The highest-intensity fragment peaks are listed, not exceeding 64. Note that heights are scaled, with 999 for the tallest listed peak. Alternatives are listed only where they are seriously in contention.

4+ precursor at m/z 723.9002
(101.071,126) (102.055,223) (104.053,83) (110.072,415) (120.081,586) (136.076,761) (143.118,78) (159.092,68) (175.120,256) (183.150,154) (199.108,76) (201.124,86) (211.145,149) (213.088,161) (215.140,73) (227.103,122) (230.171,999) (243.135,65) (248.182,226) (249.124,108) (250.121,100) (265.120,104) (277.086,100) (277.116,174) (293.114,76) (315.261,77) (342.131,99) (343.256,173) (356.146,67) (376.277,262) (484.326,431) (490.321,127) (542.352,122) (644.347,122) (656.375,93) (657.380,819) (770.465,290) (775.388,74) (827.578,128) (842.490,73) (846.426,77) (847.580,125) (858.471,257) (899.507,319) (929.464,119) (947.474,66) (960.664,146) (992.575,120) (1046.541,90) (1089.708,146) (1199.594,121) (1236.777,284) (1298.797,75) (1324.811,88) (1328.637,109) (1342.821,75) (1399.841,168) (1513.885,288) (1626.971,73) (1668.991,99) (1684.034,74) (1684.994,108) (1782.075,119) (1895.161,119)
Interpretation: (tmt)-IAQDLEM(ox)YGINYFEIK(tmt)NK(tmt)
Assignment confidence: firm, 99%
Formula: C124[13C]12H213N26[15N]3O37S
Calculated monoisotopic mass: 2891.5712 Da
Backbone bonds with an ion: 15 of 17
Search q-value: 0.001
Protein: Ezrin (EZR, P15311)
Location: 194-211
Taxon: Homo sapiens
Marked peaks: {"tag ion": 230.171, "b4": 657.380, "immonium Y": 136.076, "immonium F": 120.081, "b6": 899.507, "b5": 770.465, "y8": 1513.885, "y6": 1236.777, "y1": 376.277, "immonium E": 102.055, "b1": 343.256, "y7": 1399.841, "y4": 960.664, "y5": 1089.708, "y2": 490.321, "immonium Q": 101.071, "y3": 847.580, "b3": 542.352, "int. EM(ox)": 277.086, "b7": 1046.541, "immonium M": 104.053, "a1": 315.261, "int. LE-CO": 215.140, "y9": 1626.971, "int. LE": 243.135}

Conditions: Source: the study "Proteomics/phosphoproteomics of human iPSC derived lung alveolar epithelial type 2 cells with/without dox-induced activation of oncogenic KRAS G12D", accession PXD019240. The origin of the sample is Homo sapiens. The sample: strain: iPSC line with NKX2-1 GFP and SFTPC tdTomato reporters; material: iPSC-derived alveolar epithelial type 2 cells; genotype: doxycycline-inducible KRAS G12D in AAVS1; extract: whole proteome; tmt mix: doxycycline vs vehicle. Digestion of the proteins employed trypsin. Spectra from Q Exactive HF-X. Where isotope peaks gave a fragment's charge, it was converted to its singly charged m/z.